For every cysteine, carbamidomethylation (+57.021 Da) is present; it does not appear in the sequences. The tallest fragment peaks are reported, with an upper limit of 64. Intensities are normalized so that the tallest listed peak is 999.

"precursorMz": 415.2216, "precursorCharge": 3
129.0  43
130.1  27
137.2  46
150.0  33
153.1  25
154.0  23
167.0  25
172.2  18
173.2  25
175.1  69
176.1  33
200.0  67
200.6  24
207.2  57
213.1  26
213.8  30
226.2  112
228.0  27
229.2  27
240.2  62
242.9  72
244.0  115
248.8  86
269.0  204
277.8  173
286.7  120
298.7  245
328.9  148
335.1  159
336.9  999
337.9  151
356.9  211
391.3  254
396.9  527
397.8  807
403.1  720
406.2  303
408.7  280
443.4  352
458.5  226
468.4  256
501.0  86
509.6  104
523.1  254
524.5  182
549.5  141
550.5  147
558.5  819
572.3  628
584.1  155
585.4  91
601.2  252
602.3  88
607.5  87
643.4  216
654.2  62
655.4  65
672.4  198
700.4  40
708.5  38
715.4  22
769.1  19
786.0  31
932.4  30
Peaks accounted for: [(244.0, "y2"), (443.4, "y4"), (572.3, "y5"), (286.7, "y5++"), (643.4, "y6"), (458.5, "y8++"), (523.1, "y9++"), (558.5, "y10++"), (601.2, "b5"), (672.4, "b6"), (336.9, "b6++"), (501.0, "b9++"), (129.0, "y1-H2O"), (226.2, "y2-H2O"), (277.8, "y5-H2O++"), (172.2, "a2"), (549.5, "b10++ or y10-H2O++"), (602.3, "b5 M+1")]
Best hit: KAEEE(+14.02)AEAKPK
Chance of being right: 45%
Also possible: KAEE(+14.02)EAEAKPK, 40%; KAE(+14.02)EEAEAKPK, 5%
Positional isomers that this scan does not fully resolve.
Source protein: Probable ATP-dependent RNA helicase DDX23 (DDX23, Q9BUQ8); Neutral mass: 1242.643 Da

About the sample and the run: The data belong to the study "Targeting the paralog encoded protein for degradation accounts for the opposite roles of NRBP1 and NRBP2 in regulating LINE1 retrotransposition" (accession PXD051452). Taxonomy: Homo sapiens. Experimental condition: strain: MCF-7; material: cells; extract: immunoprecipitate, in-gel trypsin digest. Peptides were generated by digestion with trypsin. Expect fragment mass errors of up to 0.5 m/z.